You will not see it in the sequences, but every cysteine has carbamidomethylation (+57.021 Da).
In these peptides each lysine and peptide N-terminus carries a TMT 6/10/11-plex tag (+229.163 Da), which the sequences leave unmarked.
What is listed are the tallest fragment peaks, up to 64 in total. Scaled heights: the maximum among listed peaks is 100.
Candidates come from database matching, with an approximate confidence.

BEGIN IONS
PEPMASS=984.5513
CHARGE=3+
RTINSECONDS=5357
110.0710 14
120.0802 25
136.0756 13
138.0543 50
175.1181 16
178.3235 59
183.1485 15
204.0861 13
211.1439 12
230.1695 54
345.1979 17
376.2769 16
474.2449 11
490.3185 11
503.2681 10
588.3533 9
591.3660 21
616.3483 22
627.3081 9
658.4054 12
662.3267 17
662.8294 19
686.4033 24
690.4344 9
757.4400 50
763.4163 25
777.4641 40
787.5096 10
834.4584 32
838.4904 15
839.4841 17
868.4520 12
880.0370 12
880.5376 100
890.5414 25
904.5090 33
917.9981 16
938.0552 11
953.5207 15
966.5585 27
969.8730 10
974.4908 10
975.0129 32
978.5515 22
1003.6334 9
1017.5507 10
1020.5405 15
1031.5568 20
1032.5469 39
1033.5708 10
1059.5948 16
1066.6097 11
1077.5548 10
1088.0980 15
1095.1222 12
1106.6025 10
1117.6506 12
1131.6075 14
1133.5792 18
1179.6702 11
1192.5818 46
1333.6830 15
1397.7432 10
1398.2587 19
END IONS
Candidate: DGTLFAWGN(+0.98)GEKVNIISVTNK, probability 99%
Theoretical neutral mass: 2950.6373 Da
Precursor mass error: -1.8 ppm
Bond coverage: 18 of 20
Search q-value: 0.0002
Protein: Eukaryotic translation initiation factor 2A (EIF2A, Q9BY44)
Location: 47-67
Measured neutral mass: 2950.632 Da
Matched peaks: 376.28 = y1 | 490.32 = y2 | 591.37 = y3 | 690.43 = y4 | 777.46 = y5 | 890.54 = y6 | 1003.63 = y7 | 787.51 = y10^2+ | 880.54 = y12^2+ | 938.06 = y13^2+ | 966.56 = y14^2+ | 1059.59 = y15^2+ | 1095.12 = y16^2+ | 345.20 = b1 | 503.27 = b3 | 616.35 = b4 | 763.42 = b5 | 834.46 = b6 | 1020.54 = b7 | 1077.55 = b8 | 1192.58 = b9 | 868.45 = b12^2+ | 918.00 = b13^2+ | 975.01 = b14^2+ | 1031.56 = b15^2+ | 1088.10 = b16^2+ | 1131.61 = b17^2+ | 588.35 = a4 | 978.55 = precursor-H2O^3+ | 120.08 = F immonium | 230.17 = whole tag

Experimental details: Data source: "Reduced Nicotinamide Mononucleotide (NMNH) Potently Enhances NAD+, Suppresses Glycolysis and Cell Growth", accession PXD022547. Sample: Homo sapiens. Sample conditions: material: cultured cells. Enzymatic digestion was performed using trypsin. Acquisition: HCD on Orbitrap Fusion Lumos.